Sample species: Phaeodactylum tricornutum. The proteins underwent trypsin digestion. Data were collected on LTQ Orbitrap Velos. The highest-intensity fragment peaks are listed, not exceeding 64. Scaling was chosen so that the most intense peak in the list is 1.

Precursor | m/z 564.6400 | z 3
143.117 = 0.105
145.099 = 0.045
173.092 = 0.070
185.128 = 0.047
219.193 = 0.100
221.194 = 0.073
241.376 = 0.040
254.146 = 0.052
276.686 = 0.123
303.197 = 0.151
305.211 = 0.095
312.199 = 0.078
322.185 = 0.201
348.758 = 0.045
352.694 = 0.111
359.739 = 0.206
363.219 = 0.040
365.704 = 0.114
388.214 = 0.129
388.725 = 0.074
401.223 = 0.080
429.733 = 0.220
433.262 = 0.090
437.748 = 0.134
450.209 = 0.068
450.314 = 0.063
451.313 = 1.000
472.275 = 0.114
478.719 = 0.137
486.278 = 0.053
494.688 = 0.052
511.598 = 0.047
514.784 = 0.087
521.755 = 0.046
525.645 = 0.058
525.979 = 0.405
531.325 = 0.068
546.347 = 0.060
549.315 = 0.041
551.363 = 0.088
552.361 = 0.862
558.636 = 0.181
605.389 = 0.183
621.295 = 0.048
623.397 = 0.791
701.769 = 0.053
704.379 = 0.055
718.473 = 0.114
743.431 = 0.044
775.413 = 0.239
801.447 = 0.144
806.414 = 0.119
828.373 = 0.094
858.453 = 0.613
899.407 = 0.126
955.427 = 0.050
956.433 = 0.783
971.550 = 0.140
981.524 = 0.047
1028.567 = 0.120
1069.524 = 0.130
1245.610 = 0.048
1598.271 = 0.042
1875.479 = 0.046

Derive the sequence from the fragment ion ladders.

For the precursor at m/z 564.6400 in charge state 3+, the neutral mass is 1690.898 Da.

Start at 19.018 (water plus a proton) and follow the y series from the C-terminus:
y1 451.313: +432.295 = K(+304.21)
y2 552.361: +101.048 = T
y3 623.397: +71.036 = A
Gap between the last y ion and the whole peptide (MH+): 1068.51 = unidentified residues

Beginning at a proton (1.007), read the b ions from the N-terminus:
b1 433.262: +432.255 = Q with the terminal +304.21
b2 546.347: +113.085 = L/I
b? 828.373: +282.026 = unidentified residues
b? 899.407: +71.034 = A
b? 956.433: +57.026 = G
b? 1069.524: +113.091 = L/I
End of the b ladder to MH+ - H2O: 604.37 = unidentified residues

Reading, N- to C-terminus: [iTRAQ8plex]-QL[282.026]AGLATK[iTRAQ8plex] (unresolved stretches are given as masses). L is written for L/I.

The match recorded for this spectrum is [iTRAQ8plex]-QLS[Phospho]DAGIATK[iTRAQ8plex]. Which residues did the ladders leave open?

282.026 Da is S[Phospho]D, whose residues add up to 282.025.
Its calculated mass is 1690.912 Da, and the precursor gives 1690.898.

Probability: 99%
Marked peaks: 451.31 = y1 +K[iTRAQ8plex], 552.36 = y2 +T, 276.69 = y2²⁺, 623.40 = y3 +A, 312.20 = y3²⁺, 433.26 = b1 +[iTRAQ8plex]-Q, 546.35 = b2 +L, 828.37 = b4 +S[Phospho]D, 899.41 = b5 +A, 956.43 = b6 +G, 1069.52 = b7 +I, 605.39 = y3-H2O, 303.20 = y3-H2O²⁺, 718.47 = y4-H2O, 359.74 = y4-H2O²⁺, 801.45 = b5-H3PO4, 858.45 = b6-H3PO4, 971.55 = b7-H3PO4, 558.64 = precursor-H2O³⁺, 173.09 = internal-AT, 185.13 = internal-IA, 305.21 = intact tag